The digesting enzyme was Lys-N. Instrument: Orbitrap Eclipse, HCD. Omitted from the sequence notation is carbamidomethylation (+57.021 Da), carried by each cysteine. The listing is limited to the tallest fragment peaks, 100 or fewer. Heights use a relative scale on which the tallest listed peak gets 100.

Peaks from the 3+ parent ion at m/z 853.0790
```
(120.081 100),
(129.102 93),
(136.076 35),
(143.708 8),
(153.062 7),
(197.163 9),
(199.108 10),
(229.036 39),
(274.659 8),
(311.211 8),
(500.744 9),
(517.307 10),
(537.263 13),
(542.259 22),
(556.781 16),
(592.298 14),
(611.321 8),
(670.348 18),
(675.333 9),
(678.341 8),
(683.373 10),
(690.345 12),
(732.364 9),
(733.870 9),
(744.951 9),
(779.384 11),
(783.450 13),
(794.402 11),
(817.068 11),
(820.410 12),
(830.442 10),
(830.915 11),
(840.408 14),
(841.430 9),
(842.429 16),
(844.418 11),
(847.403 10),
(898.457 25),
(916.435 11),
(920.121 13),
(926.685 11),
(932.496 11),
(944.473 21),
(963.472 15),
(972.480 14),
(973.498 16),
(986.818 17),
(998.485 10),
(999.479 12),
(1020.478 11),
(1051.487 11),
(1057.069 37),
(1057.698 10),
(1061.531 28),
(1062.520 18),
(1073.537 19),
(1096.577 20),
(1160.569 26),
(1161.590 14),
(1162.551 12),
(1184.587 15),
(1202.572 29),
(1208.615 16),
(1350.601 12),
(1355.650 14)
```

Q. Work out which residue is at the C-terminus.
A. Alanine (A).

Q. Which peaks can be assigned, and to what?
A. imm F at 120.081, imm Y at 136.076, b9++ at 537.263, y5 at 542.259, y6 at 670.348, b11++ at 675.333, y11++ at 678.341, b6 at 683.373, y7 at 783.450, b7 at 830.442, precursor-NH3+++ at 847.403, y8 at 898.457, b8 at 944.473, b16-H2O++ at 999.479, y9 at 1061.531, b9 at 1073.537, b10 at 1202.572, y10 at 1208.615, y11 at 1355.650

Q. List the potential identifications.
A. KTLNPEFNEEFFYDIKHSDLA
Certainty: almost certain

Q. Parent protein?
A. Rabphilin-3A (RPH3A, Q9Y2J0), residues 611 to 631.

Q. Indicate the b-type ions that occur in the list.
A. b6, b7, b8, b9, b10 and b11.

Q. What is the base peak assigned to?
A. m/z 120.081 is labelled imm F, which refers to the immonium ion of phenylalanine.

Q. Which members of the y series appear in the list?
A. y5, y6, y7, y8, y9, y10 and y11.